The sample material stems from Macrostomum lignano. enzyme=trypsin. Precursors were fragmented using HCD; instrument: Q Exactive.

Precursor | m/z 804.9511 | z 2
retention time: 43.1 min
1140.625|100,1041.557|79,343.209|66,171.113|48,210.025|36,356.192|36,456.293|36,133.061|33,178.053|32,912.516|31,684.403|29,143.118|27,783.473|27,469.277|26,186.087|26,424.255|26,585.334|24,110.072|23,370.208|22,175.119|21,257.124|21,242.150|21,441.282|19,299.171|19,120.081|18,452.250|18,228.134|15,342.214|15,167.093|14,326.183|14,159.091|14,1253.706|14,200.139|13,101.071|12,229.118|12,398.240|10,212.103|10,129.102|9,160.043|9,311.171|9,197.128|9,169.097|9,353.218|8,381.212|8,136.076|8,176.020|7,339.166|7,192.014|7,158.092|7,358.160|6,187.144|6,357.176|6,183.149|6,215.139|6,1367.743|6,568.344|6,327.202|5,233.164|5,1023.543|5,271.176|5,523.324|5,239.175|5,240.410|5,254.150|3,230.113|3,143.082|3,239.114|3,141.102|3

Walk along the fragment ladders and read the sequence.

The precursor has m/z 804.9511 and charge 2+, which gives a neutral mass of 1607.888 Da.

y ions in order from the C-terminus, measured from water plus a proton (19.018):
y1 175.119: +156.101 = R
y3 343.209: +168.090 = maybe A + P; order not shown
y4 456.293: +113.084 = L/I
y5 585.334: +129.041 = E
y6 684.403: +99.069 = V
y7 783.473: +99.070 = V
y8 912.516: +129.043 = E
y9 1041.557: +129.041 = E
y10 1140.625: +99.068 = V
y11 1253.706: +113.081 = L/I
y12 1367.743: +114.037 = N
Taking the last y ion from MH+ leaves 241.15 = maybe L/I + Q; order not shown

Starting from a proton (1.007), the b series reads from the N-terminus:
b2 171.113: +170.106 = maybe A + V, or G + L/I; order not shown
b3 242.150: +71.037 = A
b4 356.192: +114.042 = N
b5 469.277: +113.085 = L/I
b6 568.344: +99.067 = V

Result: (170.106 Da)ANLVEEVVEL(168.090 Da)R, incomplete where a mass is shown. Leu and Ile weigh the same, so both are written L.

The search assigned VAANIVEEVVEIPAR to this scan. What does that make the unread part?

- VA: calculated 170.106, observed 170.106
- PA: calculated 168.090, observed 168.090
Total: 1607.888 Da calculated, 1607.888 Da from the precursor.

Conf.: 99%
Peaks accounted for: 141.102: int. PA-CO, 143.082: int. AA, 143.118: a(2), 158.092: y(1)-NH3, 169.097: int. PA, 171.113: b(2), 175.119: y(1), 186.087: int. AN, 200.139: int. NI-CO, 228.134: int. NI, 229.118: int. VE, 242.150: b(3), 257.124: int. AAN, 299.171: int. ANI, 326.183: y(3)-NH3, 327.202: int. NIV, 339.166: b(4)-NH3, 343.209: y(3), 356.192: b(4), 358.160: int. VEE, 370.208: int. AANI, 398.240: int. ANIV, 441.282: a(5), 452.250: b(5)-NH3, 456.293: y(4), 469.277: b(5), 568.344: b(6), 585.334: y(5), 684.403: y(6), 783.473: y(7), 912.516: y(8), 1023.543: y(9)-H2O, 1041.557: y(9), 1140.625: y(10), 1253.706: y(11), 1367.743: y(12)